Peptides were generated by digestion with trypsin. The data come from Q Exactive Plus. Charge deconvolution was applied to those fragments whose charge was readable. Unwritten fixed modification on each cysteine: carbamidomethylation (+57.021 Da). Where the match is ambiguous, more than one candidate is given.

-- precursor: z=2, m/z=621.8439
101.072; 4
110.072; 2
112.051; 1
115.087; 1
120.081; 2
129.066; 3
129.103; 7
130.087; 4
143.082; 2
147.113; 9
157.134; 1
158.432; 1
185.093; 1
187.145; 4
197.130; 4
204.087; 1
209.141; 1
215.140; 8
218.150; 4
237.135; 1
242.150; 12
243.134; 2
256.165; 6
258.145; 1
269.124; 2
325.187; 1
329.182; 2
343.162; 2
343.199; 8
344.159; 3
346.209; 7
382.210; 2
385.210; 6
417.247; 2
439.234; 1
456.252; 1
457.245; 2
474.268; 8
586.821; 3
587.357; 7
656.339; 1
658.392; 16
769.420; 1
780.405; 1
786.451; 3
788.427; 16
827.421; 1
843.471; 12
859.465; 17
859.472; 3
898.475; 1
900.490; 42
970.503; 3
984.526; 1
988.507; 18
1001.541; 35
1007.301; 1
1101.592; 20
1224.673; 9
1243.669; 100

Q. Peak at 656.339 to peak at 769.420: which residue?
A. The gap equals 113.081 and corresponds to leucine or isoleucine (L/I), which has a residue mass of 113.084.

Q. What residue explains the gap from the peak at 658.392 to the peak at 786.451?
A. Between the peaks lies a gap of 128.059, matching glutamine (Q), for which the residue mass is 128.059.

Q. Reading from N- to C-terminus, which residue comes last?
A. It is lysine (K).

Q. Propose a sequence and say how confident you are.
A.
1) GALTGGQALQQAK (almost certain, 99%)

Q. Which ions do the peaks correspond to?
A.
mz,ion
101.07,a2
129.07,b2
129.10,y1-H2O
130.09,y1-NH3
147.11,y1
187.15,int(LT-CO)
197.13,int(LT-H2O)
215.14,int(LT)
218.15,y2
242.15,b3
325.19,b4-H2O
329.18,y3-NH3
343.20,b4
344.16,int(TGGQ)
346.21,y3
382.21,b5-H2O
385.21,y7-NH3++
439.23,b6-H2O
457.25,b6
474.27,y4
587.36,y5
656.34,b8
658.39,y6
769.42,b9
786.45,y7
843.47,y8
900.49,y9
1001.54,y10

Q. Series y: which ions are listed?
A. y1, y2, y3, y4, y5, y6, y7, y8, y9 and y10.

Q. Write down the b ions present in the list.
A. b2, b3, b4, b6, b8 and b9.

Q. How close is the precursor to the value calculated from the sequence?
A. A theoretical m/z of 621.8437 puts the error at +0.4 ppm.